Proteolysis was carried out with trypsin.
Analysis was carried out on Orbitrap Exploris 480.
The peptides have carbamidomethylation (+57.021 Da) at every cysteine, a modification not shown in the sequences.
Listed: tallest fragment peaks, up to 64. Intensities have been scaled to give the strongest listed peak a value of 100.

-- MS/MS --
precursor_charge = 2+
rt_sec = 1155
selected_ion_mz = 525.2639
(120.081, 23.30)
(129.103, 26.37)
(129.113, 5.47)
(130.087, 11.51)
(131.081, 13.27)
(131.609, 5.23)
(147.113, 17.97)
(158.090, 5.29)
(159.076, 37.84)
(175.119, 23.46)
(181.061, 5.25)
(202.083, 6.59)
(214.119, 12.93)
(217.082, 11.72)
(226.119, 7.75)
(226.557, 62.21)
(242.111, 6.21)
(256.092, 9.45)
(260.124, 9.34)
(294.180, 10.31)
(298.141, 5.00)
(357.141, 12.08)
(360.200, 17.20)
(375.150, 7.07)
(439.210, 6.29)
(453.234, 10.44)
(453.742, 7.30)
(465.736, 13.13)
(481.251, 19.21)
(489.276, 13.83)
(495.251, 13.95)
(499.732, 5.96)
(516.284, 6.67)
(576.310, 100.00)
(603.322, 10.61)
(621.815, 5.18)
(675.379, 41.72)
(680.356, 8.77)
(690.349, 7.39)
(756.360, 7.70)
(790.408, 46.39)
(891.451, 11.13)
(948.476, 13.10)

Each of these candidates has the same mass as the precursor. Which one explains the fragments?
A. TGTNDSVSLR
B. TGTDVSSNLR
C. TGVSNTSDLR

TGTDVSSNLR, candidate B. Matched b and y ions: 6 for A, 10 for B and 4 for C.

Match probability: 0.99
Labelled peaks: 129.113 [R immonium], 131.081 [a2], 158.090 [y1-NH3], 159.076 [b2], 175.119 [y1], 202.083 [internal-SN], 217.082 [internal-TD], 242.111 [b3-H2O], 260.124 [b3], 357.141 [b4-H2O], 375.150 [b4], 465.736 [y9-H2O²⁺], 489.276 [y4], 576.310 [y5], 675.379 [y6], 790.408 [y7], 891.451 [y8], 948.476 [y9]